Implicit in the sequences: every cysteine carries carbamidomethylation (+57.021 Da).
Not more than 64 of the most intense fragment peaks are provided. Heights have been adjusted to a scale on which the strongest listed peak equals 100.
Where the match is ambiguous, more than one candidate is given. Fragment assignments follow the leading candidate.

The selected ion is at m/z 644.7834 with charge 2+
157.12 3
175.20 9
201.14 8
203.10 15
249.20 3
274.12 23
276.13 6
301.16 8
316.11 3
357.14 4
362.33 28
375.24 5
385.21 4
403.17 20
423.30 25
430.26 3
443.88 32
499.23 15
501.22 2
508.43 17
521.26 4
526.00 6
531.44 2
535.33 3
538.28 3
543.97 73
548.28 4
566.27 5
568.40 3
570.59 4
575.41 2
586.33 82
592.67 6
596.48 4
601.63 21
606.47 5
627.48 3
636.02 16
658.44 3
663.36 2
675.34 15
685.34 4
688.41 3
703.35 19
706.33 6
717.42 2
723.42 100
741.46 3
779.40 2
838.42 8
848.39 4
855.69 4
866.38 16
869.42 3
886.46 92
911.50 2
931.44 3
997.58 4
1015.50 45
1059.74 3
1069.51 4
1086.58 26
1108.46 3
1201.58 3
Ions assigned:
* 175.20 = y1
* 276.13 = y2
* 423.30 = y3
* 586.33 = y4
* 723.42 = y5
* 362.33 = y5 2+
* 886.46 = y6
* 443.88 = y6 2+
* 1015.50 = y7
* 508.43 = y7 2+
* 1086.58 = y8
* 543.97 = y8 2+
* 1201.58 = y9
* 601.63 = y9 2+
* 203.10 = b2
* 274.12 = b3
* 403.17 = b4
* 566.27 = b5
* 703.35 = b6
* 866.38 = b7
* 157.12 = y1-H2O
* 568.40 = y4-H2O
* 706.33 = y5-NH3
* 869.42 = y6-NH3
* 997.58 = y7-H2O
* 499.23 = y7-H2O 2+
* 1069.51 = y8-NH3
* 385.21 = b4-H2O
* 548.28 = b5-H2O
* 685.34 = b6-H2O
* 848.39 = b7-H2O
* 375.24 = a4
* 538.28 = a5
* 675.34 = a6
* 838.42 = a7
* 636.02 = precursor-H2O 2+
Proposed sequence: SDAEYHYFTR (prob. 99%)
Modified residues: none
Molecular formula: C58H77N15O19
Precursor error: +0.2 ppm
Intensity explained: 88%
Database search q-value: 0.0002

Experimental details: Sample details: run type: fraction series; organism: Candidatus Nanohaloarchaeum antarcticus with Halorubrum lacusprofundi (enrichment co-culture); material: cells (whole cell protein extract); extract: SDS-PAGE gel slice, in-gel trypsin digest; fraction: gel slice 95-175 kDa. The proteins underwent trypsin digestion. The mass spectrometer used for acquisition was Orbitrap Fusion Lumos. Fragments were measured at unit resolution, so match them within 0.5 m/z.